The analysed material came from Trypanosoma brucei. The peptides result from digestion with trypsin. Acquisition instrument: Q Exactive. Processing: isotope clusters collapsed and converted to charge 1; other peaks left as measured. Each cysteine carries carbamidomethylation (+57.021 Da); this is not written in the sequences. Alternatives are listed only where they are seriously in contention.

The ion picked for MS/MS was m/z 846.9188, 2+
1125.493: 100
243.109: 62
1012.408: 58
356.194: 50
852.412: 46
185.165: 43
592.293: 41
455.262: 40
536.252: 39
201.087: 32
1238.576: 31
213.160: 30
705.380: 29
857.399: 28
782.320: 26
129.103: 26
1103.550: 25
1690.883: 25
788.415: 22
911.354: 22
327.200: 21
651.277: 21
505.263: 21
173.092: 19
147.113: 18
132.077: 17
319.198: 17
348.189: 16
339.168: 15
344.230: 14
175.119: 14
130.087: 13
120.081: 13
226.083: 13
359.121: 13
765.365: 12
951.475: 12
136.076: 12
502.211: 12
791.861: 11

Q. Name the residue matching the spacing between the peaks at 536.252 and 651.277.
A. For a gap of 115.025, the match is aspartate (D), with residue mass 115.027.

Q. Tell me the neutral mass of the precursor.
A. It comes to 1691.823 Da, via (m/z − 1.00728) × 2.

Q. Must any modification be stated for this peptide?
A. No, nothing to report.

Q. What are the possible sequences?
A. VINQILTEMDGMNSK
Probability correct: 0.99

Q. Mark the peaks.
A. 147.113 is y1, 348.189 is y3, 536.252 is y5, 651.277 is y6, 782.320 is y7, 911.354 is y8, 1012.408 is y9, 1125.493 is y10, 1238.576 is y11, 213.160 is b2, 327.200 is b3, 455.262 is b4, 129.103 is y1-H2O, 130.087 is y1-NH3, 185.165 is a2, 243.109 is NQ internal, 356.194 is INQ internal

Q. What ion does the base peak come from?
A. At m/z 1125.493: y10, corresponding to the last 10 residues (LTEMDGMNSK), charge 1+.